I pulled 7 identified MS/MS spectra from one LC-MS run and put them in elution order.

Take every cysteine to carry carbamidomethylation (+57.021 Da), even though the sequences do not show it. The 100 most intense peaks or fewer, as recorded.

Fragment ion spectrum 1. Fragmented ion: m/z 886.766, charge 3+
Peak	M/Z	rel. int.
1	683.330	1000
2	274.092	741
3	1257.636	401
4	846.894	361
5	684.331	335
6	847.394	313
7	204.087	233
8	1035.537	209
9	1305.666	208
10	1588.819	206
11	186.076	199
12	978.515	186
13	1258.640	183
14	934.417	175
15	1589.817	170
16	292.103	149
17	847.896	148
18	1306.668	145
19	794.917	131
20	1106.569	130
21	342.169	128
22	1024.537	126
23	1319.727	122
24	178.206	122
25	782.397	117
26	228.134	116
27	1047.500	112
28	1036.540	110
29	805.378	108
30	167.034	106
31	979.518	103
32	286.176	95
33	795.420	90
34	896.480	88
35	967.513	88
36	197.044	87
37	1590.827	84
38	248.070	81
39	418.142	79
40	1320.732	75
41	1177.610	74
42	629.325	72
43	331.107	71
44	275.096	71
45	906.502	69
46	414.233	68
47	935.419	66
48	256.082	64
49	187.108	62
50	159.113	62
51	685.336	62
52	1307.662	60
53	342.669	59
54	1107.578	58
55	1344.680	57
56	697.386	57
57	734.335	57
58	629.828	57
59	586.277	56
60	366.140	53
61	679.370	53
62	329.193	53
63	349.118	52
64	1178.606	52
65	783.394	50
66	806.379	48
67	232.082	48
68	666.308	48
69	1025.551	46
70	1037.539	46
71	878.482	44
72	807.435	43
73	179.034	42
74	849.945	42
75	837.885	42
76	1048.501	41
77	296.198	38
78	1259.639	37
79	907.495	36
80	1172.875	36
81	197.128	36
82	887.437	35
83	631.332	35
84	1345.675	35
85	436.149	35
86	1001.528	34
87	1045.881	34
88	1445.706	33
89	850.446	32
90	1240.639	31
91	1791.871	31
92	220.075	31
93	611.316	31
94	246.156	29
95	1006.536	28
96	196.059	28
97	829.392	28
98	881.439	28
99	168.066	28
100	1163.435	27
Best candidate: SVVQPSVGAAAGPVVPPCPGR, carrying O-linked sugar of composition HexNAc1Hex1NeuAc1 (+656.228 Da) at an undetermined site
Match probability: 0.90
Annotation:
159.113: a2
168.066: HexNAc-2H2O oxonium
186.076: HexNAc-H2O oxonium
187.108: b2
197.128: internal PV
204.087: HexNAc oxonium
228.134: internal VQ
274.092: NeuAc-H2O oxonium
275.096: NeuAc-H2O oxonium 13C
286.176: b3
292.103: NeuAc oxonium
296.198: internal PVV
329.193: y3
342.169: y6++
342.669: y6++ 13C
366.140: HexHexNAc oxonium
414.233: b4
586.277: y5
666.308: y6-NH3
679.370: b7-H2O
683.330: y6
684.331: y6 13C
685.336: y6 13C2
697.386: b7
782.397: y7
783.394: y7 13C
794.917: y17++
795.420: y17++ 13C
807.435: b9-H2O
849.945: y18-H2O++
850.446: y18-H2O++ 13C
878.482: b10-H2O
896.480: b10
967.513: b11
978.515: y9
979.518: y9 13C
1001.528: Y0++
1006.536: b12-H2O
1024.537: b12
1035.537: y10
1036.540: y10 13C
1037.539: y10 13C2
1106.569: y11
1107.578: y11 13C
1177.610: y12
1178.606: y12 13C
1305.666: y14
1306.668: y14 13C
1307.662: y14 13C2
1319.727: b15
1320.732: b15 13C
1588.819: y17
1589.817: y17 13C
1590.827: y17 13C2

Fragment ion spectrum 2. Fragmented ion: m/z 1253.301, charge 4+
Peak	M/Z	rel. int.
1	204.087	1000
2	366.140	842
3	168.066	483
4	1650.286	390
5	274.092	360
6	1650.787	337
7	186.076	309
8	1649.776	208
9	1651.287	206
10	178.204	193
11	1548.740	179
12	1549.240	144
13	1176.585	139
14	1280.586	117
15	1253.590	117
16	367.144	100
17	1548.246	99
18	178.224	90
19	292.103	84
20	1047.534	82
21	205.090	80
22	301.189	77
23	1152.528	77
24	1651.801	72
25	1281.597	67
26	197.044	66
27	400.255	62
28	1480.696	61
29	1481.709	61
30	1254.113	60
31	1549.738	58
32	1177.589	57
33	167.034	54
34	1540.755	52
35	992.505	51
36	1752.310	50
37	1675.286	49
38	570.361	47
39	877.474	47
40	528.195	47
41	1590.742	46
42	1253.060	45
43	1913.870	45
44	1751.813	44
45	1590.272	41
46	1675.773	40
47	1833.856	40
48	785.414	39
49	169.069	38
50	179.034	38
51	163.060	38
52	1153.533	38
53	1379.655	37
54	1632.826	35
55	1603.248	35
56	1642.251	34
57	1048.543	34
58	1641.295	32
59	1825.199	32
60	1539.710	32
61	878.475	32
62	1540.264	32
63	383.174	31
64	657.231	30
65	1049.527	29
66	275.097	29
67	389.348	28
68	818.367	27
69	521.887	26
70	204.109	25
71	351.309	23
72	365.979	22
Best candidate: LSVDKNQYVEPEN[Glycan:HexNAc4Hex5NeuAc1]VTVQCDSGYGIVGPK with an M+1 precursor
Match probability: 0.90
Elemental formula: C207H330N40O100S
Intensity explained: 79%
Bonds covered: 12 of 27
Order not fixed by the main ion series: L1-Q7, Y8-V9, P11-V14, S20-Y22, G23-I24, G26-K28
Annotation:
168.066: HexNAc-2H2O oxonium
169.069: HexNAc-2H2O oxonium 13C
186.076: HexNAc-H2O oxonium
204.087: HexNAc oxonium
205.090: HexNAc oxonium 13C
274.092: NeuAc-H2O oxonium
275.097: NeuAc-H2O oxonium 13C
292.103: NeuAc oxonium
301.189: y3
366.140: HexHexNAc oxonium
367.144: HexHexNAc oxonium 13C
400.255: y4
528.195: Hex2HexNAc oxonium
570.361: y6
657.231: HexHexNAcNeuAc oxonium
785.414: b7
877.474: y9
878.475: y9 13C
992.505: y10
1047.534: b9
1048.543: b9 13C
1152.528: y11
1153.533: y11 13C
1176.585: b10
1177.589: b10 13C
1280.586: y12
1281.597: y12 13C
1379.655: y13
1480.696: y14
1481.709: y14 13C
1548.246: Y0++
1548.740: Y0++ 13C
1549.240: Y0++ 13C2
1549.738: Y0++ 13C3
1649.776: Y1++
1650.286: Y1++ 13C
1650.787: Y1++ 13C2
1651.287: Y1++ 13C3

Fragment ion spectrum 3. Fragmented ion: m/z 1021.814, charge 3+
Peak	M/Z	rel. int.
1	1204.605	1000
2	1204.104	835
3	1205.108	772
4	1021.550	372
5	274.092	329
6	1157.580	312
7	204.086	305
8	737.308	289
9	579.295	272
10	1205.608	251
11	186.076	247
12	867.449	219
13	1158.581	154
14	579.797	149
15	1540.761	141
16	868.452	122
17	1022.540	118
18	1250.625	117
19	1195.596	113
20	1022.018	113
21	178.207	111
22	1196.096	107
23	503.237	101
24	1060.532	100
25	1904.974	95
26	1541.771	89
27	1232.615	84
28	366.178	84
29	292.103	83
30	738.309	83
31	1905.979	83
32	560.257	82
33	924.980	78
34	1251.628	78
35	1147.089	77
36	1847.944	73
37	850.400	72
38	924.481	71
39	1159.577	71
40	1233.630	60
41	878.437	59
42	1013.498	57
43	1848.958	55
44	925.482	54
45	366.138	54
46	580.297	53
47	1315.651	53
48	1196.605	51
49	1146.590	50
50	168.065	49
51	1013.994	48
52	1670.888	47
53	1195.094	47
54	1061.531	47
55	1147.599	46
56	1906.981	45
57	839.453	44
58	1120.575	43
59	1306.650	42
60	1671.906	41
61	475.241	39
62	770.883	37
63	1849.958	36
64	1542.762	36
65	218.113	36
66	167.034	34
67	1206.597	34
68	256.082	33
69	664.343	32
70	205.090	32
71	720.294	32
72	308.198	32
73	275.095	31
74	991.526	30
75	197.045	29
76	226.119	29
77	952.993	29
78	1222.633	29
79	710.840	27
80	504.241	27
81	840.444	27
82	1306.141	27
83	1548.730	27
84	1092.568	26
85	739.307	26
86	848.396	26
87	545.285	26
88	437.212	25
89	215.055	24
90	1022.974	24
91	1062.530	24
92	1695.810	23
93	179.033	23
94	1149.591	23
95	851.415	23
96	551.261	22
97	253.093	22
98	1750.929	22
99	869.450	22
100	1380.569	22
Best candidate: DHLHGPPLPQGTPPLLPMSCSR and O-linked sugar of composition HexNAc1Hex1NeuAc1 (+656.228 Da), position not fixed by the fragments
Match probability: 0.90
Annotation:
168.065: HexNAc-2H2O oxonium
186.076: HexNAc-H2O oxonium
204.086: HexNAc oxonium
205.090: HexNAc oxonium 13C
226.119: internal PQ
253.093: b2
274.092: NeuAc-H2O oxonium
275.095: NeuAc-H2O oxonium 13C
292.103: NeuAc oxonium
308.198: internal PPL
366.138: HexHexNAc oxonium
366.178: b3
475.241: a4
503.237: b4
504.241: b4 13C
560.257: b5
579.295: y10++
579.797: y10++ 13C
580.297: y10++ 13C2
737.308: y6
738.309: y6 13C
739.307: y6 13C2
770.883: y14++
839.453: a8
850.400: y7
867.449: b8
868.452: b8 13C
869.450: b8 13C2
924.481: y17++
924.980: y17++ 13C
925.482: y17++ 13C2
952.993: y18++
1060.532: y9
1061.531: y9 13C
1062.530: y9 13C2
1092.568: b10
1146.590: y21++
1147.089: y21++ 13C
1147.599: y21++ 13C2
1149.591: b11
1157.580: y10
1158.581: y10 13C
1159.577: y10 13C2
1204.104: Y0++
1204.605: Y0++ 13C
1205.108: Y0++ 13C2
1205.608: Y0++ 13C3
1222.633: a12
1232.615: b12-H2O
1250.625: b12
1251.628: b12 13C
1315.651: y12
1540.761: y14
1541.771: y14 13C
1542.762: y14 13C2
1670.888: b16
1847.944: y17
1848.958: y17 13C
1849.958: y17 13C2
1904.974: y18
1905.979: y18 13C
1906.981: y18 13C2

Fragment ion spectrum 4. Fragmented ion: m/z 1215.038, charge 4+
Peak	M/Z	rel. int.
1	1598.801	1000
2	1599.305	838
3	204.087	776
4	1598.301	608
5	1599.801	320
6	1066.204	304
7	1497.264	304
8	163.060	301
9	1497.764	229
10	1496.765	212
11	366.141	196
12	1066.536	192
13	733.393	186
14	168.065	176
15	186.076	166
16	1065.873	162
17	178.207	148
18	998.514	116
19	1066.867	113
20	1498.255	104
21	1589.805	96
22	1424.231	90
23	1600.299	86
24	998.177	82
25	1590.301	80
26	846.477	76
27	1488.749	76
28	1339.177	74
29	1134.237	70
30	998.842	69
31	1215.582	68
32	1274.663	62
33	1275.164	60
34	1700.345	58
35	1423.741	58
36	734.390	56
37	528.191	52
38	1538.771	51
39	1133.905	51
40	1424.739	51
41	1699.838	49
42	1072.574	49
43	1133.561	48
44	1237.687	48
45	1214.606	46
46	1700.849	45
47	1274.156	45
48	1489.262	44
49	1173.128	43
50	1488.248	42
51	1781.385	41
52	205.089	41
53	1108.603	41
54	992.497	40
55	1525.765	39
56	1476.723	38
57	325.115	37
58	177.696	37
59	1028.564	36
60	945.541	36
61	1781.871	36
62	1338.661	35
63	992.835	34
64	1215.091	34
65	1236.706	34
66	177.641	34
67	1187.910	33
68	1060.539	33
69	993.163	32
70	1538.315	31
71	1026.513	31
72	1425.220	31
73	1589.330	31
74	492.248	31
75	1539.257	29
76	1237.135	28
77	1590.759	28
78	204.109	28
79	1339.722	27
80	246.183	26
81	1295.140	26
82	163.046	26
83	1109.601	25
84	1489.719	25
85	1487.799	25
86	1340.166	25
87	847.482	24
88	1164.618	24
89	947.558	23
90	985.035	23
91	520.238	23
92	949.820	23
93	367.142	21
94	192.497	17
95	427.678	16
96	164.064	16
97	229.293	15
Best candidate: FSDGLESN[Glycan:HexNAc2Hex9]SSTQFEVKKYVLPNFEVK
Match probability: 0.90
Elemental formula: C206H322N34O99
Intensity explained: 73%
Bonds covered: 9 of 25
Order not fixed by the main ion series: F1-L5, E6-S9, T11-K16, P21-E24, V25-K26
Annotation:
168.065: HexNAc-2H2O oxonium
186.076: HexNAc-H2O oxonium
204.087: HexNAc oxonium
205.089: HexNAc oxonium 13C
246.183: y2
366.141: HexHexNAc oxonium
367.142: HexHexNAc oxonium 13C
492.248: a5
520.238: b5
528.191: Hex2HexNAc oxonium
733.393: y6
734.390: y6 13C
846.477: y7
847.482: y7 13C
945.541: y8
985.035: y16++
998.177: Y0+++
998.514: Y0+++ 13C
998.842: Y0+++ 13C2
1028.564: y17++
1065.873: Y1+++
1066.204: Y1+++ 13C
1066.536: Y1+++ 13C2
1066.867: Y1+++ 13C3
1108.603: y9
1109.601: y9 13C
1133.561: Y2+++
1133.905: Y2+++ 13C
1134.237: Y2+++ 13C2
1236.706: y10
1237.135: y21++
1496.765: Y0++
1497.264: Y0++ 13C
1497.764: Y0++ 13C2
1498.255: Y0++ 13C3
1598.301: Y1++
1598.801: Y1++ 13C
1599.305: Y1++ 13C2
1599.801: Y1++ 13C3
1699.838: Y2++
1700.345: Y2++ 13C
1700.849: Y2++ 13C2

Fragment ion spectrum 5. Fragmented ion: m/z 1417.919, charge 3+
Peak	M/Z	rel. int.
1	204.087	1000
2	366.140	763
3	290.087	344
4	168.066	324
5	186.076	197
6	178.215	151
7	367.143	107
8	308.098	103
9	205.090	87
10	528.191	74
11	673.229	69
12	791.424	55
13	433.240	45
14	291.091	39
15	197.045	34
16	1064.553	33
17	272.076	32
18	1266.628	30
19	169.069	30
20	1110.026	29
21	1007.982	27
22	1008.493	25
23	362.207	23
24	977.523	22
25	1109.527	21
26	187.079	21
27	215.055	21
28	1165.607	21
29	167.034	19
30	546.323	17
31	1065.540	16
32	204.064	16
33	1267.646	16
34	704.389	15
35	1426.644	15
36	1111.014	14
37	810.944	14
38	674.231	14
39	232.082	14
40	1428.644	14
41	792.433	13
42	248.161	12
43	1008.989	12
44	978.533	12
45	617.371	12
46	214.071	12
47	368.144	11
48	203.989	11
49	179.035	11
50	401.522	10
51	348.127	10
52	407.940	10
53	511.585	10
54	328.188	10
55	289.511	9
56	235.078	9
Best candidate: VIDFN[Glycan:HexNAc4Hex5NeuGc2]CTTSSVSSALANTK
Match probability: 0.90
Elemental formula: C168H275N29O95S
Intensity explained: 85%
Bonds covered: 11 of 18
Protein: Histidine-rich glycoprotein (HRG, F6ZZL9)
Protein's organism: Macaca mulatta
Order not fixed by the main ion series: V1-C6, S10-V11, T18-K19
Annotation:
168.066: HexNAc-2H2O oxonium
169.069: HexNAc-2H2O oxonium 13C
186.076: HexNAc-H2O oxonium
187.079: HexNAc-H2O oxonium 13C
204.087: HexNAc oxonium
205.090: HexNAc oxonium 13C
248.161: y2
290.087: NeuGc-H2O oxonium
291.091: NeuGc-H2O oxonium 13C
308.098: NeuGc oxonium
362.207: y3
366.140: HexHexNAc oxonium
367.143: HexHexNAc oxonium 13C
368.144: HexHexNAc oxonium 13C2
433.240: y4
528.191: Hex2HexNAc oxonium
546.323: y5
617.371: y6
704.389: y7
791.424: y8
792.433: y8 13C
977.523: y10
978.533: y10 13C
1007.982: Y0++
1064.553: y11
1109.527: Y1++
1110.026: Y1++ 13C
1165.607: y12
1266.628: y13

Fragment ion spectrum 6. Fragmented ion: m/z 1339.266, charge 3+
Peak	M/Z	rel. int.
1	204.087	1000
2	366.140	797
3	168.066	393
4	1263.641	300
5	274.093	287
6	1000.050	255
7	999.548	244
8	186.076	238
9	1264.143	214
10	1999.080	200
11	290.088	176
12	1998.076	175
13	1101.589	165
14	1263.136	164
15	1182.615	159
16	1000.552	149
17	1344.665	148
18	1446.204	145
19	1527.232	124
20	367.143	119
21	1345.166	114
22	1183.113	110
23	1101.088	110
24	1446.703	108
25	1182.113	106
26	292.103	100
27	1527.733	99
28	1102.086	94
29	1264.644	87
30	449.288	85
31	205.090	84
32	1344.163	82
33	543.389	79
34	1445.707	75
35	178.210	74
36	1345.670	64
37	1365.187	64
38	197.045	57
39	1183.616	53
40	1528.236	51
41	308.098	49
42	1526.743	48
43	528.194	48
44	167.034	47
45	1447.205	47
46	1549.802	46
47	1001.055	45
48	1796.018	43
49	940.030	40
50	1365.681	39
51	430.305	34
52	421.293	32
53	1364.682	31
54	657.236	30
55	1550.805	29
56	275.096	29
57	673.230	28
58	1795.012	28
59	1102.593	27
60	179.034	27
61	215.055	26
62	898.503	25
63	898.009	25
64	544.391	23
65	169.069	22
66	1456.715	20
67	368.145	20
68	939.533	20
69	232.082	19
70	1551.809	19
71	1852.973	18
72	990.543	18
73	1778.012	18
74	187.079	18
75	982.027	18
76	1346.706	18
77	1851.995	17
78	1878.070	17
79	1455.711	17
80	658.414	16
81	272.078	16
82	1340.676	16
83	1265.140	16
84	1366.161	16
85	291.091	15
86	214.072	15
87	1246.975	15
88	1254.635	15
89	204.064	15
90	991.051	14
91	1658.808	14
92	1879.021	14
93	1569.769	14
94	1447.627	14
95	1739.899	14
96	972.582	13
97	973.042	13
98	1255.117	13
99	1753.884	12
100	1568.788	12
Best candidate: VVLHPN[Glycan:HexNAc4Hex5NeuAc1NeuGc1]YSQVDIGLIK
Match probability: 0.90
Elemental formula: C167H271N27O85
Intensity explained: 80%
Bonds covered: 5 of 15
Order not fixed by the main ion series: V1-H4, P5-Y7, S8-V10, G13-K16
Annotation:
168.066: HexNAc-2H2O oxonium
169.069: HexNAc-2H2O oxonium 13C
186.076: HexNAc-H2O oxonium
187.079: HexNAc-H2O oxonium 13C
204.087: HexNAc oxonium
205.090: HexNAc oxonium 13C
274.093: NeuAc-H2O oxonium
275.096: NeuAc-H2O oxonium 13C
290.088: NeuGc-H2O oxonium
291.091: NeuGc-H2O oxonium 13C
292.103: NeuAc oxonium
308.098: NeuGc oxonium
366.140: HexHexNAc oxonium
367.143: HexHexNAc oxonium 13C
368.145: HexHexNAc oxonium 13C2
421.293: a4
430.305: y4
449.288: b4
528.194: Hex2HexNAc oxonium
543.389: y5
544.391: y5 13C
657.236: HexHexNAcNeuAc oxonium
658.414: y6
898.009: Y0++
898.503: Y0++ 13C
972.582: y9
999.548: Y1++
1000.050: Y1++ 13C
1000.552: Y1++ 13C2
1001.055: Y1++ 13C3
1101.088: Y2++
1101.589: Y2++ 13C
1102.086: Y2++ 13C2
1102.593: Y2++ 13C3
1182.113: Y3++
1182.615: Y3++ 13C
1183.113: Y3++ 13C2
1183.616: Y3++ 13C3
1263.136: Y4++
1263.641: Y4++ 13C
1264.143: Y4++ 13C2
1264.644: Y4++ 13C3
1344.163: Y5++
1344.665: Y5++ 13C
1345.166: Y5++ 13C2
1345.670: Y5++ 13C3
1795.012: Y0
1796.018: Y0 13C
1998.076: Y1
1999.080: Y1 13C

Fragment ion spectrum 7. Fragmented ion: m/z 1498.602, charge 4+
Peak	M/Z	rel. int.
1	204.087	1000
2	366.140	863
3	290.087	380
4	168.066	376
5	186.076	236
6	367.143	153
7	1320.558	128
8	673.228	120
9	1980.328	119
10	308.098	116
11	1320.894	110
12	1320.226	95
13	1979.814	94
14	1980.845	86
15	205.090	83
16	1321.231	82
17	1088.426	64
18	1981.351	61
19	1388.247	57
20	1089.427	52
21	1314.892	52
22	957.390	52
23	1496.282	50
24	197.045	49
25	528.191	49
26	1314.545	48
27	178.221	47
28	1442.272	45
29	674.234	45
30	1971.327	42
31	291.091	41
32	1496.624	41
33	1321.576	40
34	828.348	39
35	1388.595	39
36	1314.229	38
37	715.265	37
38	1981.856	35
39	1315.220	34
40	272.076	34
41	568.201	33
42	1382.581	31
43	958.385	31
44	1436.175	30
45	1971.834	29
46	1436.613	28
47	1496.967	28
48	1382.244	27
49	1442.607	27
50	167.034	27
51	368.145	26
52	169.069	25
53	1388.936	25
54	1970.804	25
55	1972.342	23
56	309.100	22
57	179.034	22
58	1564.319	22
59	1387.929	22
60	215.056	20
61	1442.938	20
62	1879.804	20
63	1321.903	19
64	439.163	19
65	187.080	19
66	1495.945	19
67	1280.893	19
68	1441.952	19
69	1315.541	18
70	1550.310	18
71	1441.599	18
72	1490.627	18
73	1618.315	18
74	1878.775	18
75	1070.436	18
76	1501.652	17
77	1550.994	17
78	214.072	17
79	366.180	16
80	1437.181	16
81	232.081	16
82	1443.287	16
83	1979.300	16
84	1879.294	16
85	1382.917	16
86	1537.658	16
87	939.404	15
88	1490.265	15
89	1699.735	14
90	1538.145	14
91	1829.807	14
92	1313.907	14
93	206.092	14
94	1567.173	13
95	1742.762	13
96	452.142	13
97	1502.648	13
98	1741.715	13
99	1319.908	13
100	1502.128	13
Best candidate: EGDHEFLEMPEAQEGVEAAFPVHQAGN[Glycan:HexNAc4Hex5NeuGc2]YSCSYR
Match probability: 0.90
Elemental formula: C246H368N50O119S2
Intensity explained: 61%
Bonds covered: 7 of 32
Order not fixed by the main ion series: E1-H4, P10-E11, A12-R33
Annotation:
168.066: HexNAc-2H2O oxonium
169.069: HexNAc-2H2O oxonium 13C
186.076: HexNAc-H2O oxonium
187.080: HexNAc-H2O oxonium 13C
204.087: HexNAc oxonium
205.090: HexNAc oxonium 13C
206.092: HexNAc oxonium 13C2
290.087: NeuGc-H2O oxonium
291.091: NeuGc-H2O oxonium 13C
308.098: NeuGc oxonium
309.100: NeuGc oxonium 13C
366.140: HexHexNAc oxonium
367.143: HexHexNAc oxonium 13C
368.145: HexHexNAc oxonium 13C2
439.163: b4
528.191: Hex2HexNAc oxonium
568.201: b5
715.265: b6
828.348: b7
939.404: Y0++++
957.390: b8
958.385: b8 13C
1070.436: b9-H2O
1088.426: b9
1089.427: b9 13C
1314.545: b11
1315.541: b11 13C
1319.908: Y1+++
1441.599: Y3+++

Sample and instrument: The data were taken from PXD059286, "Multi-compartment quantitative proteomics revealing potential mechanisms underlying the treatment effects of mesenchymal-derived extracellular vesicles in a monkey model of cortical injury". Species: Macaca mulatta. Aged female rhesus monkeys received a cortical injury to the hand area of primary motor cortex and were given intravenous vehicle (PBS) or mesenchymal stromal cell-derived extracellular vesicles; brain tissue, CSF and plasma proteomes were profiled over time. These runs are depleted plasma collected 14 days after injury, before the second infusion, from six monkeys. Sample details: material: depleted plasma; health: cortical injury of primary motor cortex; time: 14 days after injury (before second infusion). The peptides result from digestion with trypsin. Note that the data were acquired on Orbitrap Fusion Lumos with HCD fragmentation.